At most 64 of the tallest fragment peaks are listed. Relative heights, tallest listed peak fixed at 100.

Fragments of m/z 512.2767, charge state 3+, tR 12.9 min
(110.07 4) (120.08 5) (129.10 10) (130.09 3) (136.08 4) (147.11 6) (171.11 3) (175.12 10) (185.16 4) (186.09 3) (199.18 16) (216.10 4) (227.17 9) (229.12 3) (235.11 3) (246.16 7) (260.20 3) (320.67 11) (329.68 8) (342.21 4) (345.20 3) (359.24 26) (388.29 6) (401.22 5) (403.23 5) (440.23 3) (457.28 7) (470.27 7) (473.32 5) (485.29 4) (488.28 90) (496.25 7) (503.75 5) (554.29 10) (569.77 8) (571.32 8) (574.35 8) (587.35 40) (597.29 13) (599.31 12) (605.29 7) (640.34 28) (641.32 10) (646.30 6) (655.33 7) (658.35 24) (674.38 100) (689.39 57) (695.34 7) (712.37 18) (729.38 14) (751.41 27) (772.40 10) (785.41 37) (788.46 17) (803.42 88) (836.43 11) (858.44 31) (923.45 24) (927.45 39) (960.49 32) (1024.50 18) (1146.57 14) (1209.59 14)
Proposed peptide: ILVANTSM(+15.99)DADKIK
P(correct): 0.99
Chemical formula: C65H115N17O23S | Calculated mass: 1533.8072 Da | Matched intensity: 20% | Bond coverage: 11 of 13 | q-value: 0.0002 | Precursor neutral mass: 1533.808 Da | Order not shown by the fragments: A10-D11
Fragment annotation:
(110.07 4) [unknown] (120.08 5) [unknown] (129.10 10) [y1-H2O] (130.09 3) [y1-NH3] (136.08 4) [unknown] (147.11 6) [y1] (171.11 3) [unknown] (175.12 10) [unknown] (185.16 4) [unknown] (186.09 3) [unknown] (199.18 16) [a2] (216.10 4) [unknown] (227.17 9) [b2] (229.12 3) [unknown] (235.11 3) [unknown] (246.16 7) [unknown] (260.20 3) [y2] (320.67 11) [unknown] (329.68 8) [unknown] (342.21 4) [unknown] (345.20 3) [unknown] (359.24 26) [unknown] (388.29 6) [y3] (401.22 5) [unknown] (403.23 5) [unknown] (440.23 3) [unknown] (457.28 7) [unknown] (470.27 7) [unknown] (473.32 5) [unknown] (485.29 4) [unknown] (488.28 90) [unknown] (496.25 7) [unknown] (503.75 5) [y9-H2O++] (554.29 10) [unknown] (569.77 8) [y10++] (571.32 8) [unknown] (574.35 8) [y5] (587.35 40) [unknown] (597.29 13) [unknown] (599.31 12) [unknown] (605.29 7) [y11++] (640.34 28) [unknown] (641.32 10) [unknown] (646.30 6) [unknown] (655.33 7) [unknown] (658.35 24) [unknown] (674.38 100) [unknown] (689.39 57) [y6] (695.34 7) [unknown] (712.37 18) [unknown] (729.38 14) [unknown] (751.41 27) [unknown] (772.40 10) [unknown] (785.41 37) [unknown] (788.46 17) [unknown] (803.42 88) [unknown] (836.43 11) [y7] (858.44 31) [unknown] (923.45 24) [y8] (927.45 39) [unknown] (960.49 32) [unknown] (1024.50 18) [y9] (1146.57 14) [unknown] (1209.59 14) [y11]

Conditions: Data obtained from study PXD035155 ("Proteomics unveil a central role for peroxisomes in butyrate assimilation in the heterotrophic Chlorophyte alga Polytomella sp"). The material is from Polytomella sp. SAG 198.80. The sample: strain: SAG 198.80; material: cells; medium: HBP medium with butyrate (1 gC/L); time: exponential growth phase. Proteins were subjected to digestion with trypsin. The instrument in this experiment was Q Exactive HF.